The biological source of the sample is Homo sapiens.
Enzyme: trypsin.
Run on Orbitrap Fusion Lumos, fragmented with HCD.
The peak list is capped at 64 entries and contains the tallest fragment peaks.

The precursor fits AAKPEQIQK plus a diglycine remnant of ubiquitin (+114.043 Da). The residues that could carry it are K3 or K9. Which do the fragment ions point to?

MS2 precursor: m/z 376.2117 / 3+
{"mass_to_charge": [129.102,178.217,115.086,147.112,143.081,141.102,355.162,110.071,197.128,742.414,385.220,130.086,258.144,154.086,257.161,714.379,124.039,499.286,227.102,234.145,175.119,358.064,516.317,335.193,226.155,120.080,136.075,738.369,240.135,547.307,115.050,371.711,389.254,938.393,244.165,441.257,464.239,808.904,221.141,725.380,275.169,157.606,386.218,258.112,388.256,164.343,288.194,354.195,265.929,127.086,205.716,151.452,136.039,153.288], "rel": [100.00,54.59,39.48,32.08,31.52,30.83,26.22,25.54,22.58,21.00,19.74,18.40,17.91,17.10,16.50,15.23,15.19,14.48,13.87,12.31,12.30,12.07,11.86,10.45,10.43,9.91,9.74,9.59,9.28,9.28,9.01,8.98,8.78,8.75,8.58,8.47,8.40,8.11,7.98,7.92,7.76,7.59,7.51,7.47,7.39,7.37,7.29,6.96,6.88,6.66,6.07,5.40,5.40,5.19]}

Answer: K3 (AAK[+114.0429]PEQIQK). Modification at K3 explains y1 at 147.112, b3 at 385.220 and y6 at 742.414; modification at K9 does not.

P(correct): 99%
Peak assignments:
| m/z | ion |
|---|---|
| 115.086 | a2 |
| 129.102 | y1-18 |
| 130.086 | y1-17 |
| 143.081 | b2 |
| 147.112 | y1 |
| 257.161 | y2-18 |
| 258.144 | y2-17 |
| 275.169 | y2 |
| 355.162 | internal PEQ |
| 371.711 | y6(2+) |
| 385.220 | b3 |
| 388.256 | y3 |
| 499.286 | y4-17 |
| 516.317 | y4 |
| 725.380 | y6-17 |
| 742.414 | y6 |